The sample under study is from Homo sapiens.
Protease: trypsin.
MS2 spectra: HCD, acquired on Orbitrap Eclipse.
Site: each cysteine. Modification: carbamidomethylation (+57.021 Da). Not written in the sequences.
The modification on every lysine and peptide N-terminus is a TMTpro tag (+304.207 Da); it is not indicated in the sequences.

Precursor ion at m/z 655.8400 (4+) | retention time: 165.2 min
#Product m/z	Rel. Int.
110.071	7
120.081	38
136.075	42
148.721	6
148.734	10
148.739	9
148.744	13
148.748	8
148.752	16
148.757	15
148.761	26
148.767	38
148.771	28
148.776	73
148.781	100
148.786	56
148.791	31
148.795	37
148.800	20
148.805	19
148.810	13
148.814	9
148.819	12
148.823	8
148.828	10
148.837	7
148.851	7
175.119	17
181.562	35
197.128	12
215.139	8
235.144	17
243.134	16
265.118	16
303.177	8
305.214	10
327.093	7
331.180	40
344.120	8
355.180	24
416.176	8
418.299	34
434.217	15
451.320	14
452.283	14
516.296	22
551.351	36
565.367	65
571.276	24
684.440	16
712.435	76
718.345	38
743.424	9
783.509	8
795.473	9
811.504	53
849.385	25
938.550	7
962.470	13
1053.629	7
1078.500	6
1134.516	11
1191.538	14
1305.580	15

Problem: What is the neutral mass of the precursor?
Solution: That works out to 2619.331 Da: (m/z − 1.00728) × 4.

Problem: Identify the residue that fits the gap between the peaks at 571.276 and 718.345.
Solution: Gap 147.069: phenylalanine (F), residue mass 147.068.

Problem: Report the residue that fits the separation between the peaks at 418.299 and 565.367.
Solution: Observed difference: 147.068. Matching residue: phenylalanine (F). Residue mass: 147.068.

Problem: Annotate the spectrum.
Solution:
m/z 175.119: y1 +R
m/z 303.177: y2 +Q
m/z 434.217: y3 +M
m/z 571.276: y4 +H
m/z 718.345: y5 +F
m/z 849.385: y6 +M
m/z 962.470: y7 +L
m/z 1134.516: y9 +GD
m/z 1191.538: y10 +G
m/z 1305.580: y11 +N
m/z 418.299: b1 +L
m/z 565.367: b2 +F
m/z 712.435: b3 +F
m/z 811.504: b4 +V
m/z 1053.629: b6 +IE
m/z 684.440: a3
m/z 783.509: a4
m/z 344.120: internal-NGGD
m/z 416.176: internal-MFH
m/z 110.071: H immonium
m/z 120.081: F immonium
m/z 136.075: Y immonium
m/z 305.214: whole tag

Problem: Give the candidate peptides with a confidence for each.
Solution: LFFVIEYVNGGDLMFHMQR - 99%

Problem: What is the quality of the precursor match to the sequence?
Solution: From the calculated m/z, 655.8398, an error of +0.2 ppm follows.

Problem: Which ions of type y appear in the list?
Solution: y1, y2, y3, y4, y5, y6, y7, y9, y10 and y11.

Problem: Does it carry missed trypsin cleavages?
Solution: No.

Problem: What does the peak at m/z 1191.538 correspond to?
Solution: m/z 1191.538, ion y10, the last 10 residues (GGDLMFHMQR), charge 1+.